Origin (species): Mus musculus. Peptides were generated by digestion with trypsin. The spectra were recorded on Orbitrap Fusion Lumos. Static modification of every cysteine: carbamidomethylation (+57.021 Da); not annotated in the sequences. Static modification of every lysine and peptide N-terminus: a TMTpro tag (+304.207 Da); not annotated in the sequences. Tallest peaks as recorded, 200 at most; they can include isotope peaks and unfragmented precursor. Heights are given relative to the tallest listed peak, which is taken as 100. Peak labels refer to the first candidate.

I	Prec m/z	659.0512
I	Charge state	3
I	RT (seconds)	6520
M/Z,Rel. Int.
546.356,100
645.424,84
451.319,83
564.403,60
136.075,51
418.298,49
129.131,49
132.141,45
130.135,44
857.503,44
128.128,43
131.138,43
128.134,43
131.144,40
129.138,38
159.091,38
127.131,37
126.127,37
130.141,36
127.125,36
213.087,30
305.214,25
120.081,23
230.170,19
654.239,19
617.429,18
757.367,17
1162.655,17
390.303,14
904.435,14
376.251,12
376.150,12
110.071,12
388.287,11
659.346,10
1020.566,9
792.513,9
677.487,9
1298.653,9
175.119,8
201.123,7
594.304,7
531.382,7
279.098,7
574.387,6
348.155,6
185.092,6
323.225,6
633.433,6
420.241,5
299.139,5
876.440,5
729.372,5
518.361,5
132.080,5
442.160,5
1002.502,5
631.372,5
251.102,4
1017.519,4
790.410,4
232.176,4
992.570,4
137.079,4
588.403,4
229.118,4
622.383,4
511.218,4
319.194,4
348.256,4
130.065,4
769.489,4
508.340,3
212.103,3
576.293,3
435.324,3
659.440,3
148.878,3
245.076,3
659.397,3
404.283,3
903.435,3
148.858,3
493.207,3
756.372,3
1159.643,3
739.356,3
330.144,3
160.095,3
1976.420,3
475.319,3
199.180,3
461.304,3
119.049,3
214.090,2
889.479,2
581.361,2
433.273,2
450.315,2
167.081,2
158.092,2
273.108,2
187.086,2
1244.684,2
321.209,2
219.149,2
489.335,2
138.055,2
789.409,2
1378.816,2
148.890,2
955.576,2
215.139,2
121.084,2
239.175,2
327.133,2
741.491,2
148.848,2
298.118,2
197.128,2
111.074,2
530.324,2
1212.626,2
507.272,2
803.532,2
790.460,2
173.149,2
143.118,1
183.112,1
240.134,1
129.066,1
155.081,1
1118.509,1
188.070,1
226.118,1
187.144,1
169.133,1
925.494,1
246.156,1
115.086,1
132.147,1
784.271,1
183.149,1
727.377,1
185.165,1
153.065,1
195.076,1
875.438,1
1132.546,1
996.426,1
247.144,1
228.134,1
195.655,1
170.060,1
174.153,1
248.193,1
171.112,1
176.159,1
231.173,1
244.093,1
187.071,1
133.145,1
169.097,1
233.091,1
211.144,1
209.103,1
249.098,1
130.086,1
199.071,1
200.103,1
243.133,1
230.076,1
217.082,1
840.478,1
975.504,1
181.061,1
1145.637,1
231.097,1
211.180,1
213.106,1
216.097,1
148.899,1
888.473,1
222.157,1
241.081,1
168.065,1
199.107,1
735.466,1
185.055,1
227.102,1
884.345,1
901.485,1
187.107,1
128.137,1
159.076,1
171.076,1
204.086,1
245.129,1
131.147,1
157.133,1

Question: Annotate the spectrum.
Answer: 451.319 [y(1)], 564.403 [y(2)], 677.487 [y(3)], 792.513 [y(4)], 955.576 [y(5)], 418.298 [b(1)], 546.356 [b(2)], 645.424 [b(3)], 857.503 [b(5)], 1020.566 [b(6)], 1298.653 [b(8)], 840.478 [b(5)-17], 390.303 [a(1)], 518.361 [a(2)], 617.429 [a(3)], 992.570 [a(6)], 169.133 [internal VP-28], 185.092 [internal PD-28], 197.128 [internal VP], 201.123 [internal DI-28], 213.087 [internal PD], 228.134 [internal QV], 229.118 [internal DI], 251.102 [internal DY-28], 279.098 [internal DY], 299.139 [internal YY-28], 327.133 [internal YY], 376.150 [internal PDY], 442.160 [internal DYY], 654.239 [internal PDYYD], 136.075 [immonium Y], 305.214 [cleaved tag], 126.127 [reporter], 127.125 [reporter], 127.131 [reporter], 128.128 [reporter], 128.134 [reporter], 128.137 [reporter], 129.131 [reporter], 129.138 [reporter], 130.135 [reporter], 130.141 [reporter], 131.138 [reporter], 131.144 [reporter], 131.147 [reporter], 132.141 [reporter], 132.147 [reporter], 133.145 [reporter], 137.079 [immonium Y+i], 214.090 [internal PD+i]

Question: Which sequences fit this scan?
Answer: IQVPDYYDIIK
Assignment confidence: 0.99
Other candidates: none close